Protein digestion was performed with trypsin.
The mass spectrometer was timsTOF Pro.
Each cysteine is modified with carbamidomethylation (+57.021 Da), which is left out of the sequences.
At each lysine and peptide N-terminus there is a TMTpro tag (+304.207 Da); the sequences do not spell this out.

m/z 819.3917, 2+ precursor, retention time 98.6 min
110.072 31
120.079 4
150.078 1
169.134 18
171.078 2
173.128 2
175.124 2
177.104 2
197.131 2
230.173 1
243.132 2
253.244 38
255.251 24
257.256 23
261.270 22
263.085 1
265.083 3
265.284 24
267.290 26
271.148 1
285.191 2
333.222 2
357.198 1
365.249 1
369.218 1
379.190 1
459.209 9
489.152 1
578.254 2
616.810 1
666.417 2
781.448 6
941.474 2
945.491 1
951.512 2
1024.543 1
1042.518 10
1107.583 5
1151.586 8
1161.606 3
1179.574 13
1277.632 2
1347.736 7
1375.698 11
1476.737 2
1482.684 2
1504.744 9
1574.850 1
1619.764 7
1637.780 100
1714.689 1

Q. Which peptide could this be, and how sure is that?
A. {"FTLDCTHPVED": 0.99}

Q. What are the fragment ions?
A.
1637.780  parent
110.072  imm. H
1179.574  b7
1375.698  b9
1042.518  b6
1504.744  b10
459.209  y4
1151.586  a7
781.448  b4
120.079  imm. F
578.254  y5-H2O
666.417  b3
941.474  b5
263.085  y2

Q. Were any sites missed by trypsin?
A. It has none.

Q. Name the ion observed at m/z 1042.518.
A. m/z 1042.518 = b6; the first 6 residues (FTLDCT), charge 1+.